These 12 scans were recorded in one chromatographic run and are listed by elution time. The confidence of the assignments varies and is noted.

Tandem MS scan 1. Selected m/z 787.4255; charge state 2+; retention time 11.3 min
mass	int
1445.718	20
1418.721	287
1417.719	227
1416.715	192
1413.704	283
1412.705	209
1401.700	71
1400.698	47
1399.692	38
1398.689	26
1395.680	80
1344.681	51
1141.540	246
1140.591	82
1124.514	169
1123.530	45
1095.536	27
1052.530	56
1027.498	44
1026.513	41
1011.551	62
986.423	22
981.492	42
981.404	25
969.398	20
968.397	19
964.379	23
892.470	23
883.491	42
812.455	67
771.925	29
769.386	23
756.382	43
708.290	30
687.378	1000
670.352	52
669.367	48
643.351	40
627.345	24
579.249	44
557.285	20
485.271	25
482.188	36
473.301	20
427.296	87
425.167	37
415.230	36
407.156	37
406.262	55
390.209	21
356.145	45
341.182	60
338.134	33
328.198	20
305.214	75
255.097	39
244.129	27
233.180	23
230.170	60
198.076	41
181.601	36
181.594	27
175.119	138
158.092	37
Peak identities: none made
Likeliest peptide: no confident match
Observed mass: 1572.836 Da

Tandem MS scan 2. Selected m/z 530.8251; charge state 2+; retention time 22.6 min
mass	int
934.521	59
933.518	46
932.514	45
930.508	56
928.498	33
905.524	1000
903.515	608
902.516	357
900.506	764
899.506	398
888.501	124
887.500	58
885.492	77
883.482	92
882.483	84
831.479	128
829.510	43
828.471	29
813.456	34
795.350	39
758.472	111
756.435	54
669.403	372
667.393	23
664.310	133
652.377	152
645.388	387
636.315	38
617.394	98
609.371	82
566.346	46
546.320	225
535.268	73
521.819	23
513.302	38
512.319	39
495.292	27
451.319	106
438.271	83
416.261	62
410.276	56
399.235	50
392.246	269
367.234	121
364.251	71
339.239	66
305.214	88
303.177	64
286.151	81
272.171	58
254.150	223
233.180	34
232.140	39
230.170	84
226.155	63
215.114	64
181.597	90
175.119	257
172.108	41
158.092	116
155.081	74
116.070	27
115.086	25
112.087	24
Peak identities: 645.388 b4, 669.403 y7, 392.246 b1, 175.119 y1, 546.320 b3, 254.150 internal PGV, 652.377 y7-NH3, 367.234 internal PGVL, 158.092 y1-NH3, 758.472 b5, 617.394 a4, 305.214 tag ion, 438.271 internal PGVLA, 286.151 y3-NH3, 364.251 a1, 303.177 y3, 215.114 y2-NH3, 416.261 y4, 399.235 y4-NH3, 829.510 b6, 232.140 y2, 495.292 internal PGVLAG, 112.087 imm. R-NH3, 521.819 p-H2O^2
Likeliest peptide: (tmtpro)-SPGVLAGR 0.99
Calculated mass: 1059.6361 Da
Share of listed intensity explained: 37%
Observed mass: 1059.636 Da

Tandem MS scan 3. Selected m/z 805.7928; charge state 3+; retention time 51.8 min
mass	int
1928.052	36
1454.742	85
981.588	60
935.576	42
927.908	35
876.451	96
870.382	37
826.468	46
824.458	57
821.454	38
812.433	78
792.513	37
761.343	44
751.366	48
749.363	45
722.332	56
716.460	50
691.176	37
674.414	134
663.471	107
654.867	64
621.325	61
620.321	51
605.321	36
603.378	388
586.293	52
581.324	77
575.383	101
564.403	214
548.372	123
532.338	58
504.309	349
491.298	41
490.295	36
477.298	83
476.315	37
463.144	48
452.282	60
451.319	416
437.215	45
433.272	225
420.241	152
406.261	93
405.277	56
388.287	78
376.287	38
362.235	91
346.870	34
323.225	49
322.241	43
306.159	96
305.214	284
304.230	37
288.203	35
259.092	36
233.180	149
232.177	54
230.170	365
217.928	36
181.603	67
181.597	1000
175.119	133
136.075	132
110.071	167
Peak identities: 451.319 y1, 305.214 tag ion, 564.403 y2, 420.241 b1, 663.471 y3, 876.451 b10^2, 654.867 b6^2, 981.588 b3, 491.298 b3^2, 792.513 y4
Likeliest peptide: (tmtpro)-DK(tmtpro)EPTEGQEEVLK(tmtpro) at M+1 0.99
Calculated mass: 2413.3522 Da
Share of listed intensity explained: 21%
Observed mass: 2414.357 Da (M+1 peak)

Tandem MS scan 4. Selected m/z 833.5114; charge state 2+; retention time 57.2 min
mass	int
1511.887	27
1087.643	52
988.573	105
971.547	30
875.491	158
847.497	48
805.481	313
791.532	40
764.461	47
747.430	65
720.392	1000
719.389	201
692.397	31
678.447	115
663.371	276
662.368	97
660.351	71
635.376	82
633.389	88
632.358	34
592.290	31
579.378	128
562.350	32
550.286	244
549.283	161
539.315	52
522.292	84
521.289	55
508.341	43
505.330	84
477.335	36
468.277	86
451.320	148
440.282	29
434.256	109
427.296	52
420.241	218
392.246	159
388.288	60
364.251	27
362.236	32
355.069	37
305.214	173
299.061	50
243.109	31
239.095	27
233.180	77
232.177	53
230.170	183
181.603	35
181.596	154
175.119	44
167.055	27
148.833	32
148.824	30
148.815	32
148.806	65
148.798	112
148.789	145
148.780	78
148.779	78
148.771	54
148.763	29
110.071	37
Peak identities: 305.214 tag ion, 392.246 b1, 875.491 b5, 451.320 y1, 579.378 y2, 678.447 y3, 988.573 b6, 633.389 b3, 505.330 b2, 747.430 b4, 1087.643 b7, 847.497 a5, 791.532 y4, 477.335 a2, 562.350 y2-NH3, 971.547 b6-NH3, 364.251 a1
Likeliest peptide: (tmtpro)-SLQNQIVQK(tmtpro) 0.99
Calculated mass: 1665.0070 Da
Share of listed intensity explained: 24%
Observed mass: 1665.008 Da

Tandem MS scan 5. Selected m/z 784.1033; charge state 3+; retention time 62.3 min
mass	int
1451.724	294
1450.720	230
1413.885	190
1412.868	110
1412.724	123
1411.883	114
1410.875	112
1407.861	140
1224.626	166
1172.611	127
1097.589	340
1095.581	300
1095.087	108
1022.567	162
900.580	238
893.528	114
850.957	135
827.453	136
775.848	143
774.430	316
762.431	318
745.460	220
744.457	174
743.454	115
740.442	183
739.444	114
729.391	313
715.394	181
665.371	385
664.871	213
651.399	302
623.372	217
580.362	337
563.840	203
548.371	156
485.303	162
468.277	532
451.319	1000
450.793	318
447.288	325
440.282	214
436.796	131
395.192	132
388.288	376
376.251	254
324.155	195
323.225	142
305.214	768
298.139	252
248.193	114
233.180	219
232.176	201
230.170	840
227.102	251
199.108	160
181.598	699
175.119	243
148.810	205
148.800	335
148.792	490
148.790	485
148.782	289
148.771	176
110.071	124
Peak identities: 451.319 y1, 305.214 tag ion, 468.277 b1, 580.362 y2, 762.431 y4-H2O, 450.793 b2^2, 729.391 b7^2, 651.399 y3, 1451.724 y10 M+1, 900.580 b2, 1450.720 y10, 440.282 a1, 664.871 b6^2, 563.840 b4^2, 1224.626 y8, 1022.567 y6, 893.528 y5
Likeliest peptide: (tmtpro)-YK(tmtpro)PESDELT(fo)AEK(tmtpro) 0.90
Calculated mass: 2349.2885 Da
Share of listed intensity explained: 34%
Observed mass: 2349.288 Da

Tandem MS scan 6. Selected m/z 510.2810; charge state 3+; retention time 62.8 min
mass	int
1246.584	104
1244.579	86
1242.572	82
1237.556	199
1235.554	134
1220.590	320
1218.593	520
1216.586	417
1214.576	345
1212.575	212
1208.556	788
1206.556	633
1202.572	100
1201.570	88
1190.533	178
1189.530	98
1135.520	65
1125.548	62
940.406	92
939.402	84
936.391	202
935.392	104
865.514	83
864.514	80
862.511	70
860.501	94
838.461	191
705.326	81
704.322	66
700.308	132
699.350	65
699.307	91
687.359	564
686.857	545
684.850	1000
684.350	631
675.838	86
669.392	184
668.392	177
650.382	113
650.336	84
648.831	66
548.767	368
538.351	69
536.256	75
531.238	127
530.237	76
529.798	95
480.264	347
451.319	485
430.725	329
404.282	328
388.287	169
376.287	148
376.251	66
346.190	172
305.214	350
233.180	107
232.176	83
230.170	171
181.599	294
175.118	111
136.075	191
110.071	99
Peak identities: 451.319 y1, 305.214 tag ion, 404.282 b1, 136.075 imm. Y, 669.392 y3, 376.287 a1, 538.351 y2, 1125.548 y7
Likeliest peptide: (tmtpro)-VVGYDMSK(tmtpro) + a sodium ion in place of a proton (+21.982 Da) (site open) 0.40
Observed mass: 1527.821 Da

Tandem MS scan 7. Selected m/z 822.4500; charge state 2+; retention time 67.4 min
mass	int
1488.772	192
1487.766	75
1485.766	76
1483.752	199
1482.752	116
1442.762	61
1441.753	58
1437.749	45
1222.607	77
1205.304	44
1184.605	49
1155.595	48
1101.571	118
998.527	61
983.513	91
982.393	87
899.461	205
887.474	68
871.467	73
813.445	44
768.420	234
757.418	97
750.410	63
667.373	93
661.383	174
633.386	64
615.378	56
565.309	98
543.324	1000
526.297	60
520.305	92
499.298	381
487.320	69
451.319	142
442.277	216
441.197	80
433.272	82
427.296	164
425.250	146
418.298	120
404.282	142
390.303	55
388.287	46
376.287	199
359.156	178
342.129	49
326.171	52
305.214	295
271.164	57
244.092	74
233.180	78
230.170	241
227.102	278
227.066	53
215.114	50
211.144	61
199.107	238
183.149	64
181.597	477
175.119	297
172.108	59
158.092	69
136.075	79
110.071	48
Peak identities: 543.324 y5, 175.119 y1, 305.214 tag ion, 442.277 y4, 376.287 a1, 661.383 b3, 425.250 y4-NH3, 404.282 b1, 1101.571 b7, 757.418 y7, 983.513 y9, 441.197 internal PEVD, 1222.607 y11-H2O, 158.092 y1-NH3, 887.474 b5, 633.386 a3, 526.297 y5-NH3, 326.171 internal PEV, 215.114 y2-NH3, 1184.605 b8-H2O, 813.445 p-H2O^2
Likeliest peptide: (tmtpro)-VT(fo)QPEVDTPLGR 0.75
Observed mass: 1642.885 Da

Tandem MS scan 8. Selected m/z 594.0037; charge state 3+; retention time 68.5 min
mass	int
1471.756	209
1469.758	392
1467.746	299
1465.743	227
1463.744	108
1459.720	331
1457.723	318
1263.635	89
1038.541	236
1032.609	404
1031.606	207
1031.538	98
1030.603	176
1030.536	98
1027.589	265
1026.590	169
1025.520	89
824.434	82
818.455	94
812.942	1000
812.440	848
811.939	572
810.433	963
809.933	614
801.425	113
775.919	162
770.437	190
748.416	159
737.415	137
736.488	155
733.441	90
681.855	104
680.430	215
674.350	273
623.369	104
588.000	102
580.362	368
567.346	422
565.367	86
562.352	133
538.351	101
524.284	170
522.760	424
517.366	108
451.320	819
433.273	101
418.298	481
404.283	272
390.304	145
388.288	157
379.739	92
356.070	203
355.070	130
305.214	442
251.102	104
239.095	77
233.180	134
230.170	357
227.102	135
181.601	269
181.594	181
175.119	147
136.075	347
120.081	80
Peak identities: 451.320 y1, 418.298 b1, 305.214 tag ion, 524.284 y7^2, 736.488 y4, 390.304 a1, 517.366 b2, 681.855 y10^2, 588.000 p-H2O^3, 538.351 y2, 1030.536 y7-NH3, 1031.538 y7-NH3 M+1, 733.441 b4, 1263.635 y9
Likeliest peptide: (tmtpro)-LVSESSDVVSK(tmtpro) + a sodium ion in place of a proton (+21.982 Da) (site open) 0.90
Observed mass: 1778.989 Da

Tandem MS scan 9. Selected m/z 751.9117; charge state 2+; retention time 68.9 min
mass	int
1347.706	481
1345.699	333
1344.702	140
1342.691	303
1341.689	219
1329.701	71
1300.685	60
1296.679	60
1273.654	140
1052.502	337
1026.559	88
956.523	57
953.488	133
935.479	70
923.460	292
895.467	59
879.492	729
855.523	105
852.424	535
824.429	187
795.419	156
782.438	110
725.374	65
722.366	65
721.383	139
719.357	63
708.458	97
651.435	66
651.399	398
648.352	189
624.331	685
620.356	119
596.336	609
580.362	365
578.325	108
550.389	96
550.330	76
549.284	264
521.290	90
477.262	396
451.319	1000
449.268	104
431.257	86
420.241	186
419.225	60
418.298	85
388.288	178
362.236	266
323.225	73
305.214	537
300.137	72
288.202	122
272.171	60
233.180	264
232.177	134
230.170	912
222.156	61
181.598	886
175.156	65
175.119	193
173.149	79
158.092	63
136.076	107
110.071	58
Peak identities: 451.319 y1, 879.492 y5, 624.331 b3, 596.336 a3, 305.214 tag ion, 852.424 b5, 651.399 y3, 477.262 b2, 580.362 y2, 1052.502 b7, 923.460 b6, 362.236 b1, 824.429 a5, 721.383 b4, 782.438 y4, 449.268 a2, 1026.559 y6, 300.137 internal PMA, 895.467 a6
Likeliest peptide: (tmtpro)-GS(fo)FPMAEK(tmtpro) 0.90
Calculated mass: 1501.8096 Da
Share of listed intensity explained: 49%
Observed mass: 1501.809 Da

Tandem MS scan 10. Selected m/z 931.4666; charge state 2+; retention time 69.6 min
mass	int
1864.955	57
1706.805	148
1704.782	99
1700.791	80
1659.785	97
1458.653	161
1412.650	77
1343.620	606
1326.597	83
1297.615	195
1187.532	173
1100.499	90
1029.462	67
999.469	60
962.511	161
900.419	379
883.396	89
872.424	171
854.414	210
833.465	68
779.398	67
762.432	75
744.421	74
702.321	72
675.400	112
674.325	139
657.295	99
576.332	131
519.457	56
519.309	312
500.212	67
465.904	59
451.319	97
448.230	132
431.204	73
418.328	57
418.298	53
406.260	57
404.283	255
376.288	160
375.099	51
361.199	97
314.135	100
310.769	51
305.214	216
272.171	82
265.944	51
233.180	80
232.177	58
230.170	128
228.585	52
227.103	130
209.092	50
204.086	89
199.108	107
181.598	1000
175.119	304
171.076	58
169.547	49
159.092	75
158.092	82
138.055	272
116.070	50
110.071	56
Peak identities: 1343.620 y12, 900.419 y7, 519.309 b2, 175.119 y1, 404.283 b1, 305.214 tag ion, 1187.532 y10, 962.511 b7, 1458.653 y13, 376.288 a1, 674.325 y5, 448.230 y3, 576.332 b3, 227.103 internal EP, 675.400 b4, 199.108 internal EP-CO, 314.135 internal PES, 657.295 y5-NH3, 361.199 y2, 1100.499 y9, 883.396 y7-NH3, 1326.597 y12-NH3, 158.092 y1-NH3, 762.432 b5, 159.092 imm. W, 744.421 b5-H2O, 431.204 y3-NH3, 833.465 b6, 500.212 internal PESW, 1029.462 y8, 209.092 internal EP-H2O
Likeliest peptide: (tmtpro)-VDGVSAEPT(fo)PESWR 0.85
Calculated mass: 1860.9178 Da
Share of listed intensity explained: 55%
Observed mass: 1860.919 Da

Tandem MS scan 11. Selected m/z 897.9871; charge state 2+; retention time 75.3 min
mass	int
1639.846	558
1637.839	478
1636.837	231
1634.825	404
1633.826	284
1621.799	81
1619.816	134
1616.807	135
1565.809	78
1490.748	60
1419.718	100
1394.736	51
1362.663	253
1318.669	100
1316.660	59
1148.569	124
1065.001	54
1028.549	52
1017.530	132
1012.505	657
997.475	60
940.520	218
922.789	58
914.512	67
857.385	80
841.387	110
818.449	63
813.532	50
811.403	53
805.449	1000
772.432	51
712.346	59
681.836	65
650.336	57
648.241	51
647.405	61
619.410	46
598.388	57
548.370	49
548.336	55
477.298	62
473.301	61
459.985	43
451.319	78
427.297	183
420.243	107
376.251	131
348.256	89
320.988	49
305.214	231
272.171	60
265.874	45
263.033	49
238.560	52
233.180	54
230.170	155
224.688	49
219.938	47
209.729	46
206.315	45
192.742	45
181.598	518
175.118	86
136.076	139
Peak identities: 1012.505 b7, 305.214 tag ion, 1017.530 y6, 376.251 b1, 1148.569 y7, 1318.669 y9, 1419.718 y10, 348.256 a1, 451.319 y1, 477.298 b2, 647.405 b4, 598.388 y2, 548.336 b3, 619.410 a4
Likeliest peptide: (tmtpro)-ATAVMPDGQFK(tmtpro), carrying a sodium ion in place of a proton (+21.982 Da) at an undetermined site 0.90
Observed mass: 1793.960 Da

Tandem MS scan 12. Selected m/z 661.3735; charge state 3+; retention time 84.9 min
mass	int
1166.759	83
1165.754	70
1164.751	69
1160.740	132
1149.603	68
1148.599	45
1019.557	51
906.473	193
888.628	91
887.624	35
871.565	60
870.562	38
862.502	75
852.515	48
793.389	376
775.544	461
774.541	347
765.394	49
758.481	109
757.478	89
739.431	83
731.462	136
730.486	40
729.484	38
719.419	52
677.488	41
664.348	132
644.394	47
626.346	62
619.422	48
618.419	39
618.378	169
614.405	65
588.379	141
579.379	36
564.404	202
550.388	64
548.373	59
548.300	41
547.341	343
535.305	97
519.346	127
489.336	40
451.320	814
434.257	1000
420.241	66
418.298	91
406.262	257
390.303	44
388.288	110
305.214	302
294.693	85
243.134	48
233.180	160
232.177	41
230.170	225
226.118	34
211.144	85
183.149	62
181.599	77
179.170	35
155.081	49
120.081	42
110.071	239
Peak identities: 451.320 y1, 793.389 b4, 305.214 tag ion, 406.262 b1, 110.071 imm. H, 906.473 b5, 588.379 y2, 664.348 b3, 535.305 b2, 294.693 y2^2, 1149.603 b7 M+1, 719.419 y3, 1019.557 b6, 765.394 b10^2, 1148.599 b7
Likeliest peptide: (tmtpro)-TEEELLEIMHK(tmtpro) at M+2 0.99
Calculated mass: 1979.0895 Da
Share of listed intensity explained: 34%
Observed mass: 1981.099 Da (M+2 peak)

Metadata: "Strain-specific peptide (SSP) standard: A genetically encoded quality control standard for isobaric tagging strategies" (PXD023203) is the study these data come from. The sample comes from Mus musculus. Sample details: material: liver; mixed channels: liver from 8 mouse strains (129S1/SvImJ, A/J, C57BL/6J, CAST/EiJ, NOD/ShiLtJ, NZO/HlLtJ, PWK/PhJ, WSB/EiJ). The protein sample was treated with trypsin for digestion. Fragmentation was carried out by HCD, with Orbitrap Eclipse as the instrument.